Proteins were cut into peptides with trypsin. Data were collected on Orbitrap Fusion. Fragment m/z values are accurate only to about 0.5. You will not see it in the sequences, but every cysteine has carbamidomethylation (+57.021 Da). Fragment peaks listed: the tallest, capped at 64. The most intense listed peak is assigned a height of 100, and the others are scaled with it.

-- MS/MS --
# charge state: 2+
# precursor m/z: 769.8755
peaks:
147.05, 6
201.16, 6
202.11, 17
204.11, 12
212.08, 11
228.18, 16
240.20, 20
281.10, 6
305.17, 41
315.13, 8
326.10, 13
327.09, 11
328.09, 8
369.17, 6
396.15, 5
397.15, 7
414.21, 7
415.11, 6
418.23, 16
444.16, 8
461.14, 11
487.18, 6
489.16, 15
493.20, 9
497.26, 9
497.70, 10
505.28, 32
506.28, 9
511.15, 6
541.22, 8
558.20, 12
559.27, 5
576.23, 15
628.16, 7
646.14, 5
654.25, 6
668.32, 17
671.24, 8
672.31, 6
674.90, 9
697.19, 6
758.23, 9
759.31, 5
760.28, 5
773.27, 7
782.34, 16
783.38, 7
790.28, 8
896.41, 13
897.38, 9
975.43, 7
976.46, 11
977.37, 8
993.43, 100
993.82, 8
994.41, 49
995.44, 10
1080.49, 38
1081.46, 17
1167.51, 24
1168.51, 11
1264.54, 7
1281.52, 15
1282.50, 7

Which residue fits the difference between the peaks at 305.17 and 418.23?
Subtraction gives 113.06, which matches the residue mass of leucine or isoleucine (L/I) (113.08).

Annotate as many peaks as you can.
y9 at 993.43, y3 at 305.17, y10 at 1080.49, y5 at 505.28, y11 at 1167.51, b3-H2O at 240.20, y10 isotope at 1081.46, y6 at 668.32, y7 at 782.34, y4 at 418.23, y12 at 1281.52, y8 at 896.41, y2 at 204.11, y11 isotope at 1168.51, y9-NH3 at 976.46, y9++ at 497.70, y5 isotope at 506.28, y8 isotope at 897.38, y9-NH3 isotope at 977.37, y9-H2O at 975.43, y7 isotope at 783.38, y12-NH3 at 1264.54, y12 isotope at 1282.50, y1 at 147.05, y5-H2O at 487.18

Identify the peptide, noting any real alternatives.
{"GSINSSPNNYSITGK": "99%"}

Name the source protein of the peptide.
6,7-dimethyl-8-ribityllumazine synthase (ribH, Q115U3), residues 159 to 173.

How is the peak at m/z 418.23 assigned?
m/z 418.23 corresponds to y4, i.e. the last 4 residues (ITGK), charge 1+.